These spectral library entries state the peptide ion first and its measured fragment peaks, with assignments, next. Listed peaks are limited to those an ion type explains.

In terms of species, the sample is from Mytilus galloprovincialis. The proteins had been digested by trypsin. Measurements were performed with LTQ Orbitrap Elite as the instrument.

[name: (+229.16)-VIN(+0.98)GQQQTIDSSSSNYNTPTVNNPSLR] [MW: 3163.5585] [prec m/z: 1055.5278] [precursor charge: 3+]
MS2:
    [101.071]=16 <immonium Q>
    [136.076]=18 <immonium Y>
    [158.092]=13 <y1-NH3>
    [175.119]=35 <y1>
    [212.104]=16 <internal NP>
    [230.170]=59 <whole tag>
    [301.244]=34 <a1>
    [329.238]=44 <b1>
    [442.322]=37 <b2>
    [455.261]=23 <y4-NH3>
    [472.287]=48 <y4>
    [557.349]=89 <b3>
    [614.371]=47 <b4>
    [700.372]=27 <y6>
    [714.433]=23 <a5>
    [742.431]=100 <b5>
    [799.442]=17 <y7>
    [842.491]=14 <a6>
    [870.484]=77 <b6>
    [900.492]=15 <y8>
    [997.543]=97 <y9>
    [1098.587]=22 <y10>
    [1099.585]=50 <b8>
$$$$
Confidence: secure

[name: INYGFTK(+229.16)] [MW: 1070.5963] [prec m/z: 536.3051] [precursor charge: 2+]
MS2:
    [120.081]=51 <immonium F>
    [136.076]=82 <immonium Y>
    [193.097]=5 <internal YG-CO>
    [200.139]=22 <a2>
    [211.108]=25 <b2-NH3>
    [221.092]=8 <internal YG>
    [228.134]=48 <b2>
    [230.170]=70 <whole tag>
    [249.123]=7 <internal FT>
    [250.119]=32 <internal NY-CO>
    [278.113]=19 <internal NY>
    [335.135]=8 <internal NYG>
    [376.275]=68 <y1>
    [459.313]=7 <y2-H2O>
    [477.323]=100 <y2>
    [624.391]=40 <y3>
    [663.401]=6 <y4-H2O>
    [681.413]=96 <y4>
    [844.475]=28 <y5>
$$$$
Confidence: secure